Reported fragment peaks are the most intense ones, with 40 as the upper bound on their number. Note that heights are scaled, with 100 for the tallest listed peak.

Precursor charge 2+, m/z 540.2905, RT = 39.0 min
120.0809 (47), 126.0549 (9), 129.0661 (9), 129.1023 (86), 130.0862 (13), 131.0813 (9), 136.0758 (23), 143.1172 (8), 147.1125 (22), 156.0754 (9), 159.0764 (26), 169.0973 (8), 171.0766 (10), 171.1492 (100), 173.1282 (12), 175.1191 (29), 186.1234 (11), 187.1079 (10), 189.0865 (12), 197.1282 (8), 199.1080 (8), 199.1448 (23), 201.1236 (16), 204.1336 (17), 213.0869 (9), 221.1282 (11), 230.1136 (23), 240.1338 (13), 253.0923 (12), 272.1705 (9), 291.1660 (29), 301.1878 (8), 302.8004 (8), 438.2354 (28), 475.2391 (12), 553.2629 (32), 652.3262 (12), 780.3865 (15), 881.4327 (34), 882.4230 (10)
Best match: VVTGAVDFSGK [confident]
Modified residues: none
Molecular formula: C48H78N12O16
Monoisotopic mass: 1078.5659 Da
Backbone bonds with an ion: 8 of 10
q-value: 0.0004
Neutral mass: 1078.566 Da
Ion assignments: 120.08: F immonium, 129.07: int. GA, 129.10: y1-H2O, 130.09: y1-NH3, 131.08: int. TG-CO, 147.11: y1, 159.08: int. TG, 171.15: a2, 173.13: int. VT-CO, 186.12: y2-H2O, 187.11: y2-NH3, 199.14: b2, 201.12: int. VT, 204.13: y2, 230.11: int. TGA, 291.17: y3, 438.24: y4, 553.26: y5, 652.33: y6, 780.39: y8, 881.43: y9

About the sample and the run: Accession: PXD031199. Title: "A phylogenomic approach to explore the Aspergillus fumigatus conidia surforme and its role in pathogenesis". Sample conditions: material: conidial surface peptides (trypsin shaving); medium: potato dextrose agar. Proteins were proteolysed with trypsin. Instrument: Q Exactive HF.